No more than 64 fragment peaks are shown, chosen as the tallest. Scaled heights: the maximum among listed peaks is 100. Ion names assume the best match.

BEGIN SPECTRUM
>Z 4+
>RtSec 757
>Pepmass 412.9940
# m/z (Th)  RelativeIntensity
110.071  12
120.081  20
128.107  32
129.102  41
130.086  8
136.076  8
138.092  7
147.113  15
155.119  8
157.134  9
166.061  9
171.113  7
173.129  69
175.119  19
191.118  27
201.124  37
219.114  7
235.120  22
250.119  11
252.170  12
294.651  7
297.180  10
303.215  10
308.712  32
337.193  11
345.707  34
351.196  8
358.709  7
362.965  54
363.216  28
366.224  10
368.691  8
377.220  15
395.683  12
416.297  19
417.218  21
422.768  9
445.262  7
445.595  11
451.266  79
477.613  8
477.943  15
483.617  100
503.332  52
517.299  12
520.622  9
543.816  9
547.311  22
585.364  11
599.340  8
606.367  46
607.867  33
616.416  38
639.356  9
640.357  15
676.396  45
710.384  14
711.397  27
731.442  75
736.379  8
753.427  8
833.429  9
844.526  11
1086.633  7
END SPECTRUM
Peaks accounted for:
175.12	y1 +R
303.22	y2 +K
416.30	y3 +L
503.33	y4 +S
252.17	y4++
616.42	y5 +L
308.71	y5++
731.44	y6 +D
366.22	y6++
844.53	y7 +I
422.77	y7++
1086.63	y9 +NQ
543.82	y9++
607.87	y10++ +K
676.40	y11++ +H
451.27	y11+++
483.62	y12+++ +P
362.97	y12++++
517.30	y13+++ +T
201.12	b2 +VT
173.13	a2
235.12	int(PH)
363.22	int(PHK)
110.07	immonium H
Hits:
* VTPHKNQIDLSLKR [very high, 99%]
PTMs: none; Theoretical neutral mass: 1647.9420 Da; Error: +2.9 ppm; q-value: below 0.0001; Source protein: Translation initiation factor 2 subunit alpha (aIF2 alpha, Q6LWK2); Protein positions: 68-81; Species: Methanococcus maripaludis; Observed mass: 1647.947 Da

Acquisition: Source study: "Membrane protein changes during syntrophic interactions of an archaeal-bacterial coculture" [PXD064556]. Organisms in this study: Nitratidesulfovibrio vulgaris str. Hildenborough and Methanococcus maripaludis S2. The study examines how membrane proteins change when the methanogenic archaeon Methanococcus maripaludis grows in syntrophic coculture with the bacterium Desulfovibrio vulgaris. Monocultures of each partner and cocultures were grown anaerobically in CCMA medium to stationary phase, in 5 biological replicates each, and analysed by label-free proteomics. Sample conditions: treatment: monoculture; material: whole cells; medium: CCMA medium, anaerobic, 37 °C; time: stationary phase. Enzyme: trypsin. Tandem mass spectra were obtained on Orbitrap Exploris 480 by means of HCD fragmentation.